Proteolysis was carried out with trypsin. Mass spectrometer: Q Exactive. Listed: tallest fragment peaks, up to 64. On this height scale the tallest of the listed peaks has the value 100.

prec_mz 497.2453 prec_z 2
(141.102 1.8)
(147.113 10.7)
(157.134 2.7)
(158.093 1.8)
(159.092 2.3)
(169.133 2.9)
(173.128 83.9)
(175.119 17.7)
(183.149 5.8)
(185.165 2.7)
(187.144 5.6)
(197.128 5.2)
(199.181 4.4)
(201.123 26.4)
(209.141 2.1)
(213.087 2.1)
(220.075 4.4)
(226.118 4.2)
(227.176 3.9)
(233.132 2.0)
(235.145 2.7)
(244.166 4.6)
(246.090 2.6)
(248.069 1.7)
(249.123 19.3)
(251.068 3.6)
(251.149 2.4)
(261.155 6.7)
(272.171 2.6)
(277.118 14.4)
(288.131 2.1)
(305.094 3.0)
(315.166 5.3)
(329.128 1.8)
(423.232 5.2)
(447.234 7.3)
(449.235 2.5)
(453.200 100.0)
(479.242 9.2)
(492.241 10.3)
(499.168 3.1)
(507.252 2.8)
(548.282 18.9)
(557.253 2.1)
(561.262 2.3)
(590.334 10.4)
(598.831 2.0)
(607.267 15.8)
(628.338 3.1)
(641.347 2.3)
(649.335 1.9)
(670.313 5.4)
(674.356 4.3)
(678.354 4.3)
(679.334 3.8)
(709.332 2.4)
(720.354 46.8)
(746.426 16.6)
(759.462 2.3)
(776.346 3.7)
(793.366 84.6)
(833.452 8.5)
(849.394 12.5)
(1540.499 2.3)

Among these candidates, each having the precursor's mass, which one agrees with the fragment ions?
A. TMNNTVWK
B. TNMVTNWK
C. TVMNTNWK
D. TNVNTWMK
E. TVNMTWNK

Choice E (TVNMTWNK).

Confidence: 0.99
Matched peaks: 147.113 is y1, 159.092 is imm(W), 173.128 is a2, 201.123 is b2, 261.155 is y2, 315.166 is b3, 447.234 is y3, 548.282 is y4, 776.346 is y6-17, 793.366 is y6